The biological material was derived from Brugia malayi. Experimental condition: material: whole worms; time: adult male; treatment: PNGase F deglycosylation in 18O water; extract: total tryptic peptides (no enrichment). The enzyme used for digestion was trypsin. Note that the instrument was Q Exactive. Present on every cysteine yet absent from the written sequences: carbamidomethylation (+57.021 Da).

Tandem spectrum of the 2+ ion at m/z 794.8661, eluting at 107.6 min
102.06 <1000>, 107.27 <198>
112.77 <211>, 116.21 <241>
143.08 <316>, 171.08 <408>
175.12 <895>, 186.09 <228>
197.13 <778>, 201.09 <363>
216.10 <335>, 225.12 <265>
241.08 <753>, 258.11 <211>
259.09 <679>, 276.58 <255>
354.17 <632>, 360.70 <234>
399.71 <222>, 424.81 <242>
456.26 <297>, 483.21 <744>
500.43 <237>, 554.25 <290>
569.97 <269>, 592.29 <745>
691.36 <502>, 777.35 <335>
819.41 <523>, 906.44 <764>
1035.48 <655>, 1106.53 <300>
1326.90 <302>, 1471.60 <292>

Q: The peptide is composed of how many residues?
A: 14 amino acid residues.

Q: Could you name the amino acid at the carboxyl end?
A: Arginine (R).

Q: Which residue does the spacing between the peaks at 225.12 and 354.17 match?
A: With a residue mass of 129.04, glutamate (E) matches the gap of 129.05.

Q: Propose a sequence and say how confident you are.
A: [Gln->pyro-Glu]-QIEEAESQVNAMTR
Reliability: 99%

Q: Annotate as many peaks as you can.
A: [(102.06, "imm E"), (175.12, "y1"), (186.09, "NA internal"), (197.13, "a2"), (201.09, "EA internal"), (216.10, "SQ internal"), (225.12, "b2"), (241.08, "EE-H2O internal"), (259.09, "EE internal"), (354.17, "b3"), (483.21, "b4"), (554.25, "b5"), (592.29, "y5"), (691.36, "y6"), (819.41, "y7"), (906.44, "y8"), (1035.48, "y9"), (1106.53, "y10")]

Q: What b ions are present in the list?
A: b2, b3, b4 and b5.